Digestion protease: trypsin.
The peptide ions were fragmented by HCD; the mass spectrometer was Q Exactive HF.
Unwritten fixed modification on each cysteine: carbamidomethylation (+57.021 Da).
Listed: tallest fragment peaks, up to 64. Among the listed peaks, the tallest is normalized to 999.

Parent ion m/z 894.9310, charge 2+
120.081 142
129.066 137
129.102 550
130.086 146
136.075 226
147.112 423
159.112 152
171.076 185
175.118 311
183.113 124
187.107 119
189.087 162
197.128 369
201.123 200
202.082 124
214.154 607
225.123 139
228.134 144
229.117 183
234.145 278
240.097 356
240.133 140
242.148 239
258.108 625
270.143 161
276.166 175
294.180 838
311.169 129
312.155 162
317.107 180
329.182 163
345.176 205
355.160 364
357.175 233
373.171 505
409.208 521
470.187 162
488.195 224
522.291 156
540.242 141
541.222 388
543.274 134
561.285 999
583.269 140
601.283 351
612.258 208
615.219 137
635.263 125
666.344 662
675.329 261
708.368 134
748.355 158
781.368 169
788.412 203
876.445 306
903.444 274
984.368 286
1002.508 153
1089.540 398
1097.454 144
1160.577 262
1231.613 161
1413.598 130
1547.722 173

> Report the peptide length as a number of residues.
It contains 17 residues.

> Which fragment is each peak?
129.102 (y1-18), 130.086 (y1-17), 147.112 (y1), 214.154 (a2), 225.123 (b2-17), 234.145 (y2), 242.148 (b2), 258.108 (internal DAA), 311.169 (b3-18), 312.155 (b3-17), 317.107 (internal SND), 329.182 (b3), 345.176 (y3-18), 373.171 (internal ASVD), 540.242 (b5-18), 541.222 (b5-17), 543.274 (y5-18), 561.285 (y5), 612.258 (b6-17), 675.329 (y6), 788.412 (y7), 903.444 (y8), 1002.508 (y9), 1089.540 (y10), 1160.577 (y11), 1231.613 (y12), 1547.722 (y15)

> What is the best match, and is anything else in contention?
QLSNDAASVDLNPTESK
Reliability: firm

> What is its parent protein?
Protein NPAT (Npat, Q8BMA5), residues 633 to 649.

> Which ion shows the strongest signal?
For m/z 561.285, the assignment is y5: the last 5 residues (PTESK), charge 1+.

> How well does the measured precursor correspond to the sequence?
The expected m/z is 894.9341, making the error -3.5 ppm.

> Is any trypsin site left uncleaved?
Count: 0.